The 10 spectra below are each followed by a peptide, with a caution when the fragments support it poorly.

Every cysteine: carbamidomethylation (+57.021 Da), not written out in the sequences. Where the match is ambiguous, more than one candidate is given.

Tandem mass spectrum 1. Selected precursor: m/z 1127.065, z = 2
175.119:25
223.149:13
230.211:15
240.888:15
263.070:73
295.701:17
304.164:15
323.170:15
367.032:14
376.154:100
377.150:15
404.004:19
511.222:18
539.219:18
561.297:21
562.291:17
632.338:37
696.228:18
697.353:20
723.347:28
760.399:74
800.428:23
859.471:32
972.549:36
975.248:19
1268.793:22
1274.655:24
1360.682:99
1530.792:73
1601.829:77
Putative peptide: DM(ox)LYLAGLSWDLVQAGSIER, very strong, 99%
Formula: C100H157N25O32S
Cleavages seen: 13 of 19
Neutral mass: 2252.115 Da
Order not shown by the fragments: D1-M2, G7-L8, S9-D11, G16-I18
Peak assignments: 175.12 is y1; 263.07 is b2; 304.16 is y2; 376.15 is b3; 511.22 is a4; 539.22 is b4; 561.30 is y5; 632.34 is y6; 723.35 is b6; 760.40 is y7; 859.47 is y8; 972.55 is y9; 1360.68 is y12; 1530.79 is y14; 1601.83 is y15

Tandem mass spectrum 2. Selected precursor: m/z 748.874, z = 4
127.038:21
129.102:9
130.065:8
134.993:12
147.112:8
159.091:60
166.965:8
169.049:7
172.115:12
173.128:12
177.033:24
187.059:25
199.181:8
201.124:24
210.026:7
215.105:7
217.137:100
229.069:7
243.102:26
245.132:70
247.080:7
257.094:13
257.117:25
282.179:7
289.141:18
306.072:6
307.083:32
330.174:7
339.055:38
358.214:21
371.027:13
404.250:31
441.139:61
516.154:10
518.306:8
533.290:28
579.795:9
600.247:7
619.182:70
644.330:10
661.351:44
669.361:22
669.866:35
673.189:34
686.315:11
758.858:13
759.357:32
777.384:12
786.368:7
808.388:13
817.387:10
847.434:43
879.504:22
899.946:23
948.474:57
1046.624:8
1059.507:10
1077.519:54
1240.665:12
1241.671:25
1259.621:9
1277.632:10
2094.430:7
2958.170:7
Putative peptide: MLLADQGQSWKEEVVTVETWQEGSLK picked at isotope +1, strong, 90%
Formula: C132H207N33O44S
Cleavages seen: 12 of 25
Neutral mass: 2991.467 Da (M+1 peak)
Order not shown by the fragments: M1-L2, A4-E13, T16-V17, G23-L25
Peak assignments: 129.10 is y1-H2O; 147.11 is y1; 159.09 is W immonium; 173.13 is VT-CO internal; 201.12 is VT internal; 217.14 is a2; 245.13 is b2; 358.21 is b3; 404.25 is y4; 533.29 is y5; 579.80 is y10-H2O++; 644.33 is y6-NH3; 661.35 is y6; 758.86 is b13++; 759.36 is b13++ isotope; 808.39 is b14++; 847.43 is y7; 899.95 is b16-NH3++; 948.47 is y8; 1059.51 is y9-H2O; 1077.52 is y9; 1259.62 is y11-H2O; 1277.63 is y11

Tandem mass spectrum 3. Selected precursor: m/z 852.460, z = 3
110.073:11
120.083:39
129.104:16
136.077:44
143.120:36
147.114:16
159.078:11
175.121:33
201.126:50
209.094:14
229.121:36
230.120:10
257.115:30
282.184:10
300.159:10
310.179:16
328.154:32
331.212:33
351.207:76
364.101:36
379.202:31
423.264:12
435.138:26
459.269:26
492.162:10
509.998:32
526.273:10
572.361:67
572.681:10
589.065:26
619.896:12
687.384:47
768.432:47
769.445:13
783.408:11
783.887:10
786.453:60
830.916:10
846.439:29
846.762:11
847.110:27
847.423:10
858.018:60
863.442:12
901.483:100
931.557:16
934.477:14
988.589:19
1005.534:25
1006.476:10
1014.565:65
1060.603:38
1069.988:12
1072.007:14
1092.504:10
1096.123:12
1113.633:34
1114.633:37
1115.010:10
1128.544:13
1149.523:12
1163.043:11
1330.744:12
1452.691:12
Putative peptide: VAVQ(deam)AVQAMNRICVLDVDLQGVR, very weak, 30% / VAVQAVQAMNRICVLDVDLQGVR picked at isotope +1, very weak, 25% / VAVQAVQ(deam)AMNRICVLDVDLQGVR, very weak, 25% / VAVQAVQAMN(deam)RICVLDVDLQGVR, very weak, 10%
Neutral mass: 2554.358 Da
Peak assignments for the leading candidate: 143.12 is a2; 175.12 is y1; 300.16 is AVQ(deam) internal; 331.21 is y3; 459.27 is y4; 572.36 is y5; 687.38 is y6; 768.43 is b8; 786.45 is y7; 901.48 is y8; 1014.57 is y9; 1113.63 is y10; 1114.63 is y10 isotope

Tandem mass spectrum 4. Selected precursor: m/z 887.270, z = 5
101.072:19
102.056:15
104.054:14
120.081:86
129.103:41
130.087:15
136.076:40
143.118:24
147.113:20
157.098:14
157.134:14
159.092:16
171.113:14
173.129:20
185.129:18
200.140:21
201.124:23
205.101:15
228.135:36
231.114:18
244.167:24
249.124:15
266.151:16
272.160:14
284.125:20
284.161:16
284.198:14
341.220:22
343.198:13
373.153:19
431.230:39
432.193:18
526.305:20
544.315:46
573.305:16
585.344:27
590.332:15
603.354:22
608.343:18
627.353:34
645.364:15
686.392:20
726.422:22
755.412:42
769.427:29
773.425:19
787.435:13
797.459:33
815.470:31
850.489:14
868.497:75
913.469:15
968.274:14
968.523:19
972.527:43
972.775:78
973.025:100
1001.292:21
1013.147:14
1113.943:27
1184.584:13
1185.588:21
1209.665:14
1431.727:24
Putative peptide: TMQALPYSTVGNSN(deam)NYLHLSVLRTELRPGETLNVNFLLR, very weak, 15% / TMQALPYSTVGNSNN(deam)YLHLSVLRTELRPGETLNVNFLLR, very weak, 10% / TMQALPYSTVGN(deam)SNNYLHLSVLRTELRPGETLNVNFLLR, very weak, 10% / TMQALPYSTVGNSNNYLHLSVLRTELRPGETLN(deam)VNFLLR, very weak, 10%
The site of the modification is ambiguous.
Neutral mass: 4431.314 Da
Peak assignments for the leading candidate: 101.07 is Q immonium; 102.06 is E immonium; 104.05 is M immonium; 120.08 is F immonium; 136.08 is Y immonium; 205.10 is a2; 432.19 is b4; 645.36 is y5-NH3

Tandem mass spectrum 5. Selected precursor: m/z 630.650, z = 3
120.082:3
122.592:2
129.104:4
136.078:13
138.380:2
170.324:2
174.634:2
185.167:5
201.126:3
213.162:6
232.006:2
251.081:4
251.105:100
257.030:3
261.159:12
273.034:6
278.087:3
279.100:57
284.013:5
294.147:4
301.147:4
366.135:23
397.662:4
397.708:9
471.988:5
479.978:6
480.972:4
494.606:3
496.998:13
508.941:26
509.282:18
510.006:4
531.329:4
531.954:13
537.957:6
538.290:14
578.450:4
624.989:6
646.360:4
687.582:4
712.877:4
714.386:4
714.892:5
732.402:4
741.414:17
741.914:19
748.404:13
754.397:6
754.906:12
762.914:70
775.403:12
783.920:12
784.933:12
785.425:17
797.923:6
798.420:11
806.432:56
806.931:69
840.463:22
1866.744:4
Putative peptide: DYSPYFKTIEDLRN(deam)K, strong, 90%
Formula: C86H128N20O28
Cleavages seen: 6 of 14
Neutral mass: 1888.928 Da
Order not shown by the fragments: D1-Y2, Y5-I9, L12-K15
Peak assignments: 120.08 is F immonium; 129.10 is y1-H2O; 136.08 is Y immonium; 251.11 is a2; 279.10 is b2; 366.14 is b3; 531.33 is y4; 537.96 is y13+++; 646.36 is y5; 714.39 is y11++; 714.89 is y11++ isotope; 754.40 is y12-NH3++; 762.91 is y12++; 775.40 is y6; 797.92 is y13-NH3++; 806.43 is y13++; 806.93 is y13++ isotope

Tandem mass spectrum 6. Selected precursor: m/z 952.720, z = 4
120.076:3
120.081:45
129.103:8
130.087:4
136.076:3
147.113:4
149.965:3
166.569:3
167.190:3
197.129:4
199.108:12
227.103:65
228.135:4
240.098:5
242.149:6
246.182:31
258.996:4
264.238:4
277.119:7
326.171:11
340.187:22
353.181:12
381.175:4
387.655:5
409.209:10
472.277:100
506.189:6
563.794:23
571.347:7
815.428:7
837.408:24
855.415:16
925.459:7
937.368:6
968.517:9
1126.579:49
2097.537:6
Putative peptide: ELQQENIISFFEDNFVPEISVTTPSQNEVPEVK picked at isotope +1, weak, 55% / ELQQENIISFFEDN(deam)FVPEISVTTPSQNEVPEVK, very weak, 5%
Neutral mass: 3806.851 Da (M+1 peak)
Peak assignments for the leading candidate: 120.08 is F immonium; 129.10 is y1-H2O; 130.09 is y1-NH3; 147.11 is y1; 197.13 is VP internal; 199.11 is TP internal; 227.10 is PE internal; 228.14 is NI internal; 242.15 is LQ internal; 246.18 is y2; 277.12 is FE internal; 326.17 is VPE internal; 340.19 is PEI internal; 353.18 is b3-H2O; 472.28 is y4; 506.19 is FEDN internal; 563.79 is y10++; 571.35 is y5; 837.41 is b7-H2O; 855.42 is b7; 925.46 is y8-NH3; 968.52 is b8; 1126.58 is y10

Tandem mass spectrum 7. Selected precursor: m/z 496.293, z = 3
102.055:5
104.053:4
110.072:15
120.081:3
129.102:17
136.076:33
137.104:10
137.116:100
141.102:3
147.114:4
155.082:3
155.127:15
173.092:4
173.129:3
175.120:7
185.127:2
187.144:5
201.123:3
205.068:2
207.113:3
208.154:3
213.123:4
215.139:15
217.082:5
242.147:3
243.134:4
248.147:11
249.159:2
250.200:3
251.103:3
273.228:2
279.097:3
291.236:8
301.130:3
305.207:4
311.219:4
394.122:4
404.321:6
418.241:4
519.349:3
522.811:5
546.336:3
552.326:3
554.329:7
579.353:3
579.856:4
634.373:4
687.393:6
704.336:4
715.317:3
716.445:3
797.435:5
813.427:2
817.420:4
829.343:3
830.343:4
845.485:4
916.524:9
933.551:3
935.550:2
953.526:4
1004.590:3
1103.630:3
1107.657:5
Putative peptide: ISELKAEAVKKDR, strong, 90%
Formula: C64H115N19O21
Cleavages seen: 10 of 12
Neutral mass: 1485.857 Da
Order not shown by the fragments: A8-V9, K11-D12
Peak assignments: 102.06 is E immonium; 173.13 is a2; 175.12 is y1; 201.12 is b2; 418.24 is y3; 522.81 is y9++; 546.34 is y4; 579.35 is y10++; 579.86 is y10++ isotope; 687.39 is y12++; 716.45 is y6; 845.49 is y7; 916.52 is y8

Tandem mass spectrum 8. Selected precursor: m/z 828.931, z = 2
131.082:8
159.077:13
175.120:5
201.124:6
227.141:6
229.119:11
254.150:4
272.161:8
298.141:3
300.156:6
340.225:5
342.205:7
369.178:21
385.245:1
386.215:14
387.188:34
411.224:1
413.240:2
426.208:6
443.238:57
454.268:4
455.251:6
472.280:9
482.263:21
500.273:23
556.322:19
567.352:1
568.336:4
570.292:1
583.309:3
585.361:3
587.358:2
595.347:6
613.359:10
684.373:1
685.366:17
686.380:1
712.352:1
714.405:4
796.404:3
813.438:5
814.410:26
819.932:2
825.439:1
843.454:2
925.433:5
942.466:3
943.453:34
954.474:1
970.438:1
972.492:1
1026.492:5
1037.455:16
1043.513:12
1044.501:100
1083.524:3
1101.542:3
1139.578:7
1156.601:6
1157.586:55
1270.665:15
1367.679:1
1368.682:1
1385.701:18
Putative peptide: SALDLLTEEQ(deam)IGPNR, very strong, 99%
Formula: C70H117N19O27
Cleavages seen: 12 of 14
Neutral mass: 1655.847 Da
Order not shown by the fragments: S1-A2, P13-N14
Peak assignments: 131.08 is a2; 159.08 is b2; 175.12 is y1; 201.12 is LD-CO internal; 229.12 is LD internal; 254.15 is b3-H2O; 272.16 is b3; 300.16 is ALD internal; 342.21 is LDL internal; 369.18 is b4-H2O; 386.22 is y3; 387.19 is b4; 413.24 is ALDL internal; 426.21 is y4-NH3; 443.24 is y4; 472.28 is a5; 482.26 is b5-H2O; 500.27 is b5; 556.32 is y5; 570.29 is y10-H2O++; 585.36 is a6; 595.35 is b6-H2O; 613.36 is b6; 685.37 is y6; 714.41 is b7; 796.40 is y7-H2O; 814.41 is y7; 825.44 is b8-H2O; 843.45 is b8; 925.43 is y8-H2O; 943.45 is y8; 954.47 is b9-H2O; 972.49 is b9; 1026.49 is y9-H2O; 1044.50 is y9; 1083.52 is b10-H2O; 1101.54 is b10; 1139.58 is y10-H2O; 1157.59 is y10; 1270.67 is y11; 1367.68 is y12-H2O; 1368.68 is y12-H2O isotope; 1385.70 is y12

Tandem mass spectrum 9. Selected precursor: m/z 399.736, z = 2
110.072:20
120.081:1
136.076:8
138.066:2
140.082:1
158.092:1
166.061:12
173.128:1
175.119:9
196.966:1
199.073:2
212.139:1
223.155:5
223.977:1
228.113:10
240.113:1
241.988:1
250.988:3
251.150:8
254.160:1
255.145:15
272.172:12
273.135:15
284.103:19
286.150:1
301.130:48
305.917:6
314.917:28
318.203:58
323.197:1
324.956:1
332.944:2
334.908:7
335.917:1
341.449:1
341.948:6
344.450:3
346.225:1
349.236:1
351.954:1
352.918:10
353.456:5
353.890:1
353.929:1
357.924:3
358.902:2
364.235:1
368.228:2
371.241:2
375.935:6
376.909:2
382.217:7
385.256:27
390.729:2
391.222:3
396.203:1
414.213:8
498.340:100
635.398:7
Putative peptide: YHLLPR, very strong, 99%
Formula: C38H59N11O8
Cleavages seen: 5 of 5
Neutral mass: 797.457 Da
Order not shown by the fragments: none
Peak assignments: 110.07 is H immonium; 136.08 is Y immonium; 158.09 is y1-NH3; 175.12 is y1; 223.16 is HL-CO internal; 251.15 is HL internal; 254.16 is y2-H2O; 255.15 is y2-NH3; 272.17 is y2; 273.14 is a2; 301.13 is b2; 318.20 is y5++; 364.24 is HLL internal; 368.23 is y3-NH3; 385.26 is y3; 390.73 is prec-H2O++; 391.22 is prec-NH3++; 396.20 is b3-H2O; 414.21 is b3; 498.34 is y4; 635.40 is y5

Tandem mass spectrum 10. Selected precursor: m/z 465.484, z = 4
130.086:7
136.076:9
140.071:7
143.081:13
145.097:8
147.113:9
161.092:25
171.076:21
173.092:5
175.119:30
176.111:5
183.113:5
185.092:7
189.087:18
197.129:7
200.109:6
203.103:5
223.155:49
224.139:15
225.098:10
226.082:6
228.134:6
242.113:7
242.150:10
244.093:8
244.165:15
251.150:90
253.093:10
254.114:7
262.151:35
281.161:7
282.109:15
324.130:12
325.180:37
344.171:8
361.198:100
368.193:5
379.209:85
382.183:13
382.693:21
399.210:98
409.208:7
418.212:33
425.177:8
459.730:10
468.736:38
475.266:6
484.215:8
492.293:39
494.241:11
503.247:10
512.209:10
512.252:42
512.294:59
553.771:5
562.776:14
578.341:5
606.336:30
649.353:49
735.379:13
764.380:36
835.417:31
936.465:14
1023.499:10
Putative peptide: HLQLNETSTAN(deam)HIHSR, very strong, 99%
Formula: C77H123N27O27
Cleavages seen: 14 of 15
Neutral mass: 1857.907 Da
Order not shown by the fragments: H1-L2
Peak assignments: 145.10 is TA-CO internal; 161.09 is TS-CO internal; 171.08 is TS-H2O internal; 173.09 is TA internal; 175.12 is y1; 189.09 is TS internal; 200.11 is y3++; 223.16 is a2; 225.10 is HS internal; 226.08 is NE-H2O internal; 228.13 is LN internal; 242.15 is LQ internal; 244.09 is NE internal; 251.15 is b2; 253.09 is N(deam)H internal; 262.15 is y2; 324.13 is AN(deam)H internal; 325.18 is y5++; 361.20 is b3-H2O; 368.19 is b6++; 379.21 is b3; 382.18 is y3-NH3; 382.69 is y6++; 399.21 is y3; 409.21 is y7-H2O++; 418.21 is y7++; 425.18 is TAN(deam)H internal; 459.73 is y8-H2O++; 468.74 is y8++; 475.27 is b4-NH3; 492.29 is b4; 494.24 is y13+++; 503.25 is y9-H2O++; 512.25 is y9++; 512.29 is y4; 553.77 is y10-H2O++; 562.78 is y10++; 578.34 is a5; 606.34 is b5; 649.35 is y5; 735.38 is b6; 764.38 is y6; 835.42 is y7; 936.47 is y8; 1023.50 is y9

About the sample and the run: The sample material stems from Homo sapiens. Digestion protease: trypsin. Fragmented by HCD.